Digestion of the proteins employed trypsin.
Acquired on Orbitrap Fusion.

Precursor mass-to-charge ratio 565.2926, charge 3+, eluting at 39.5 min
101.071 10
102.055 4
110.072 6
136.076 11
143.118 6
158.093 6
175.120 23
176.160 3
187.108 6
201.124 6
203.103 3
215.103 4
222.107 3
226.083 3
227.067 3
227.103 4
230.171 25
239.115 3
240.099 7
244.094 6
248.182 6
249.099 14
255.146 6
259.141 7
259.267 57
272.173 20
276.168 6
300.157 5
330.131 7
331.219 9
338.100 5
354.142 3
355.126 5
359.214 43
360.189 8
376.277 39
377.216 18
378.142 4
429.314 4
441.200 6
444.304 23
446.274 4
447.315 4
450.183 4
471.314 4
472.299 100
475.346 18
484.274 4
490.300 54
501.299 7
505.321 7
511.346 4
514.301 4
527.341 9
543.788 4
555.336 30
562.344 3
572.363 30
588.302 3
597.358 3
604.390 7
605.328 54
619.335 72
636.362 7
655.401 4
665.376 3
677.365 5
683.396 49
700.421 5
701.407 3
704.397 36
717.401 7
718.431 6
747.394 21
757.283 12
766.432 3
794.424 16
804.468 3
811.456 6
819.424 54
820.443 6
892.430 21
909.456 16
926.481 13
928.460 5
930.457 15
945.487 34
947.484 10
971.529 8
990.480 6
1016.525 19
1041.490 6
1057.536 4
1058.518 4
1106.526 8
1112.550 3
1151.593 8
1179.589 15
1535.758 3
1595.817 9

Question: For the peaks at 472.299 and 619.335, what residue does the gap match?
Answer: The distance between the peaks is 147.036, which fits the residue mass of methionine (M) with oxidation, 147.035.

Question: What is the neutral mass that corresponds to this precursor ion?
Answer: 1692.856 Da, the result of (m/z minus 1.00728) times 3.

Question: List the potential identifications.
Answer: [TMT6plex]-EIM[Oxidation]QQDVDITTR [0.99]

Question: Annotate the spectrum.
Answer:
175.120,y1
276.168,y2
377.216,y3
490.300,y4
605.328,y5
704.397,y6
819.424,y7
947.484,y8
359.214,b1
472.299,b2
619.335,b3
747.394,b4
990.480,b6
158.093,y1-17
259.141,y2-17
360.189,y3-17
588.302,y5-17
930.457,y8-17
1057.536,y9-18
1058.518,y9-17
555.336,b3-64
683.396,b4-64
811.456,b5-64
926.481,b6-64
331.219,a1
444.304,a2
187.108,int. DV-28
203.103,int. TT
215.103,int. DV
244.094,int. QD
330.131,int. DVD
101.071,immonium Q
102.055,immonium E
230.171,cleaved tag

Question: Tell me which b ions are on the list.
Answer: b1, b2, b3, b4 and b6.